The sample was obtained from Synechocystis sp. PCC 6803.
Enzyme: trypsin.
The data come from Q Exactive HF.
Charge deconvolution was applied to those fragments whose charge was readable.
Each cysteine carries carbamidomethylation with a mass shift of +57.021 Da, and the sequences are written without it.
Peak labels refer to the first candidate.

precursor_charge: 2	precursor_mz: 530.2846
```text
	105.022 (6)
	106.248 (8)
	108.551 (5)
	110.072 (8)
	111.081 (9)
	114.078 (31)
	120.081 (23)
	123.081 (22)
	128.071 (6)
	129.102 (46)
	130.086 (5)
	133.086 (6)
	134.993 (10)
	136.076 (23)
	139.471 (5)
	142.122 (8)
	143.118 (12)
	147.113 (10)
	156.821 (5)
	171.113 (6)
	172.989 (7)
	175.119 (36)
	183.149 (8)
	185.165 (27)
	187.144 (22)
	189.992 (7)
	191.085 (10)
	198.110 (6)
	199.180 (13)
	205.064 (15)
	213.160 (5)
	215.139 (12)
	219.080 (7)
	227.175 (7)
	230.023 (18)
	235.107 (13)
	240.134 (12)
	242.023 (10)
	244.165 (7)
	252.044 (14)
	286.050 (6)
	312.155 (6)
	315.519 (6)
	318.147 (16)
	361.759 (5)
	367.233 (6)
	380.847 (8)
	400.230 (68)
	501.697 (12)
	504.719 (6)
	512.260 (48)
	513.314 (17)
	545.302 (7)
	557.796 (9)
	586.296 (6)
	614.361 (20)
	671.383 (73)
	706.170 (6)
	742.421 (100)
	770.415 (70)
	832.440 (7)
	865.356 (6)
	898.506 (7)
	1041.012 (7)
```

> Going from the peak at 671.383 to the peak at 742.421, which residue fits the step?
Taking the difference yields 71.038, in agreement with alanine (A), residue mass 71.037.

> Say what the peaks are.
143.118	a2
171.113	b2
175.119	y1
318.147	b3
400.230	y4
513.314	y5
614.361	y6
671.383	y7
742.421	y8

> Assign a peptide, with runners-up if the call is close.
LGM[Oxidation]AGTIPGAR (0.99)

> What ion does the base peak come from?
m/z 742.421 = y8; the last 8 residues (AGTIPGAR), charge 1+.

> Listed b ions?
b2 and b3.

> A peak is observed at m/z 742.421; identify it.
The signal at m/z 742.421 is annotated y8: the last 8 residues (AGTIPGAR), charge 1+.